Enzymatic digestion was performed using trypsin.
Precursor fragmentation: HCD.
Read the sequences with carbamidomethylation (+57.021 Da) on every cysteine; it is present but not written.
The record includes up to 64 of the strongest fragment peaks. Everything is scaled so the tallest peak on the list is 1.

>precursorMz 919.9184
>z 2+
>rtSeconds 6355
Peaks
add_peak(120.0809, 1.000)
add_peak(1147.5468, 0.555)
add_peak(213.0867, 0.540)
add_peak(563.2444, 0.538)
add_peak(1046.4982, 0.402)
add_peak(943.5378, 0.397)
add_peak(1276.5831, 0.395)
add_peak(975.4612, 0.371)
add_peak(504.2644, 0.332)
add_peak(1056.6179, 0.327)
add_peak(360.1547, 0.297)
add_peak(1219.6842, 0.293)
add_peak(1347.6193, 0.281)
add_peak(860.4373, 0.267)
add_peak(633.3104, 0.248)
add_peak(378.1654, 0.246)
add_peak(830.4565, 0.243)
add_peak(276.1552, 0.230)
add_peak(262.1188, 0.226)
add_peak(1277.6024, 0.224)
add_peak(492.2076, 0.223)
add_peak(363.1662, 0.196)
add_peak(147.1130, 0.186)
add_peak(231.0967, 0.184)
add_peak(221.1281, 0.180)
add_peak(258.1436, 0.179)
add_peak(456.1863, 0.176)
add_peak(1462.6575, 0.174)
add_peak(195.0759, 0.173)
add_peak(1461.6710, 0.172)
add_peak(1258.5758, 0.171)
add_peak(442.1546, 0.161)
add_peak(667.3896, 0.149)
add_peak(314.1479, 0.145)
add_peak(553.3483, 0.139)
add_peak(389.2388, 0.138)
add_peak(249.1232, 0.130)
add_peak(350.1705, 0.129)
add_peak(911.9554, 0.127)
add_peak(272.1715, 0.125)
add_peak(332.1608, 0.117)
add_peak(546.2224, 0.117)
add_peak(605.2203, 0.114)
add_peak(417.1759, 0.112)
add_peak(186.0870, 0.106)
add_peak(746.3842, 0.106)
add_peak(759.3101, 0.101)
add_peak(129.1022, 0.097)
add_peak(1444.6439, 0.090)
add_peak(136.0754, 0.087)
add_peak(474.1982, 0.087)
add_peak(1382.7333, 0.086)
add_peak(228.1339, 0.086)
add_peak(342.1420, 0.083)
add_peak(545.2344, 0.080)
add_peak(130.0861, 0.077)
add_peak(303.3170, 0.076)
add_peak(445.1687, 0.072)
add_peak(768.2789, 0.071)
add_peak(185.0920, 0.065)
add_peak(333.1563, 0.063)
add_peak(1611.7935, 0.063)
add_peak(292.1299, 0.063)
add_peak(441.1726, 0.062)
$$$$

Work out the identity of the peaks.
147.1130	y1
276.1552	y2
389.2388	y3
504.2644	y4
633.3104	y5
746.3842	y6
860.4373	y7
975.4612	y8
1046.4982	y9
1147.5468	y10
1276.5831	y11
1347.6193	y12
1461.6710	y13
231.0967	b2
378.1654	b3
492.2076	b4
563.2444	b5
129.1022	y1-H2O
130.0861	y1-NH3
258.1436	y2-H2O
1258.5758	y11-H2O
1444.6439	y13-NH3
213.0867	b2-H2O
360.1547	b3-H2O
474.1982	b4-H2O
545.2344	b5-H2O
546.2224	b5-NH3
350.1705	a3
186.0870	internal NA
221.1281	internal TF-CO
228.1339	internal NL
249.1232	internal TF
262.1188	internal FN
333.1563	internal FNA
363.1662	internal TFN
120.0809	imm(F)

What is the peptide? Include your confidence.
  (+42.01)-STFNAETADNLEDIEK (99%)

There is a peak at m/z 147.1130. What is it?
The ion y1 accounts for m/z 147.1130: the last residue (K), charge 1+.

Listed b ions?
b2, b3, b4 and b5.